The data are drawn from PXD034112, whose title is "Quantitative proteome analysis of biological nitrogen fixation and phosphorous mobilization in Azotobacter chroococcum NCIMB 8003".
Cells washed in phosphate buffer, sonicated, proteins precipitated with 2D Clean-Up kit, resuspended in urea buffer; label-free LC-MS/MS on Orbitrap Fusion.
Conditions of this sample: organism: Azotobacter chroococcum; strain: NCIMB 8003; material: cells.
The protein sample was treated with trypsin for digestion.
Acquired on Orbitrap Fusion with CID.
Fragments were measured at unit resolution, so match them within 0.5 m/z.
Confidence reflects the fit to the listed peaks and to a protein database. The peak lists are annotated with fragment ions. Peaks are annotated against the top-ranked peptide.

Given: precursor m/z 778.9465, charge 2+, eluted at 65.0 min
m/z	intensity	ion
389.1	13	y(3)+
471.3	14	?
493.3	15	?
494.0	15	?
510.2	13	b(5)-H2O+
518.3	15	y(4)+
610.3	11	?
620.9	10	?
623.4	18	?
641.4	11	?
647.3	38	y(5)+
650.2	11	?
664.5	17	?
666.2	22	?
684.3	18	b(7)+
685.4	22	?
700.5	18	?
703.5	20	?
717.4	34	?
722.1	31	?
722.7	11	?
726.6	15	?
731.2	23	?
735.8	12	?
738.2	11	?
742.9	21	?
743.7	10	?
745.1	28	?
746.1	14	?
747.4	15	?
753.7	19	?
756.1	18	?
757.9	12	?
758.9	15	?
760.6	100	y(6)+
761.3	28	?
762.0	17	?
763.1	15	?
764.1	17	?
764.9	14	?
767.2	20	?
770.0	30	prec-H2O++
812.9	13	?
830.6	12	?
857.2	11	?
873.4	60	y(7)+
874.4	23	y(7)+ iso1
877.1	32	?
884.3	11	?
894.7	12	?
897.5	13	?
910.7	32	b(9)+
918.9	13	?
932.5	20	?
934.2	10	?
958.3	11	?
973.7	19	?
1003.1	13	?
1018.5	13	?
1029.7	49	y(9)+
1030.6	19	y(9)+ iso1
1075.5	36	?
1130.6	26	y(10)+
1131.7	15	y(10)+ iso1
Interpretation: LGQQTGVLLEEITR
Estimated confidence: secure, 99%
Formula: C67H117N19O23 | Theoretical neutral mass: 1555.8570 Da | Precursor mass error: +13.8 ppm | Cleavages seen: 7 of 13 | Measured neutral mass: 1555.878 Da